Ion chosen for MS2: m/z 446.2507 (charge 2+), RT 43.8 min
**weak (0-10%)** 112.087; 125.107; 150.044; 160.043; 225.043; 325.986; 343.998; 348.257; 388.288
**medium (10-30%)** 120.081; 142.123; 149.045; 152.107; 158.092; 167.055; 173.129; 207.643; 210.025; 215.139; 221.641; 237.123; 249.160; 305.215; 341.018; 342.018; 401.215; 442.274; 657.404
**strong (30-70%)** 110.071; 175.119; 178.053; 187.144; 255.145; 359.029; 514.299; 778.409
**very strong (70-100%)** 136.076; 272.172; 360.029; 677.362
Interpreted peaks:
- 272.17: y2
- 677.36: y5
- 136.08: Y immonium
- 778.41: y6
- 514.30: y4
- 175.12: y1
- 187.14: a2
- 255.15: y2-NH3
- 401.22: y3
- 215.14: b2
- 158.09: y1-NH3
- 112.09: R-NH3 immonium
Shortlist:
1. LTYIEPR, high
Mods: none | Calculated monoisotopic mass: 890.4862 Da | Error: +0.8 ppm | Bond coverage: 6 of 6 | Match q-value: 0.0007 | From protein: Leucine-rich repeat transmembrane neuronal protein 1 (Lrrtm1, Q8K377) | Protein positions: 292-298 | Neutral mass: 890.487 Da

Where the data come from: Species listed for the study: Acyrthosiphon pisum and Mus musculus. Proteins were subjected to digestion with trypsin. Fragmentation = HCD.